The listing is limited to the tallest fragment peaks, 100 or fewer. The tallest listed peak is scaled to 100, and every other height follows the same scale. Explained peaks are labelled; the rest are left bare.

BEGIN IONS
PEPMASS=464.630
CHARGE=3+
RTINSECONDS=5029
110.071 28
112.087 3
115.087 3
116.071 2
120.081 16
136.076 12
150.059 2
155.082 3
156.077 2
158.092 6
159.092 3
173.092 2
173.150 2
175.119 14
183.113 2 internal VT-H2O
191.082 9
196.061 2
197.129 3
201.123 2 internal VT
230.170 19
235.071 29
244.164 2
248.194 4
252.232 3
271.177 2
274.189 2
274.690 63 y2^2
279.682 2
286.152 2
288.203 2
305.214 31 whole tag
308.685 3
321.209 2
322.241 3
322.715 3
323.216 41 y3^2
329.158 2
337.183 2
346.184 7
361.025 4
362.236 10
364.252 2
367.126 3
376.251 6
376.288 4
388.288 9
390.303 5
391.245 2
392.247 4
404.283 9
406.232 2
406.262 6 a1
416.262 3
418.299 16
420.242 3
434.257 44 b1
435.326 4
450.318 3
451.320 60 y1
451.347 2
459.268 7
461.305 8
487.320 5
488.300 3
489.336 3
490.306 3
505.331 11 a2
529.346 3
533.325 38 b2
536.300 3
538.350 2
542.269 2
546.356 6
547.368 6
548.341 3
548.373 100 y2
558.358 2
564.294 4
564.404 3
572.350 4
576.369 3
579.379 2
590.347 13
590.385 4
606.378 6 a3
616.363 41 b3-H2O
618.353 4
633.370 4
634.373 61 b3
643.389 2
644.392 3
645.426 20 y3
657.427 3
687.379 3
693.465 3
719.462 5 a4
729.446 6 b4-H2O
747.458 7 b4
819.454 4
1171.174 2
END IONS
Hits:
  (tmtpro)-EVTIPPK(tmtpro), 0.98
Modified residues: a TMTpro tag on the N-terminus and a TMTpro tag on K7
Elemental formula: C52[13C]14H112N10[15N]4O17
Explained intensity: 57%
Taxon: Homo sapiens
Order not fixed by the main ion series: none

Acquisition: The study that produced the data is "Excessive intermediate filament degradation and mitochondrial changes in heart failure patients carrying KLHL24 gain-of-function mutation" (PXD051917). The sample is from Homo sapiens. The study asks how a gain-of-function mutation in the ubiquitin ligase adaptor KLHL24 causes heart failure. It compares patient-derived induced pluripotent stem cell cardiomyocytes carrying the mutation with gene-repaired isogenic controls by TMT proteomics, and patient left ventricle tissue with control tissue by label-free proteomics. Digestion was done with trypsin. Mass spectrometer: Orbitrap Exploris 480. Fragmentation method: HCD.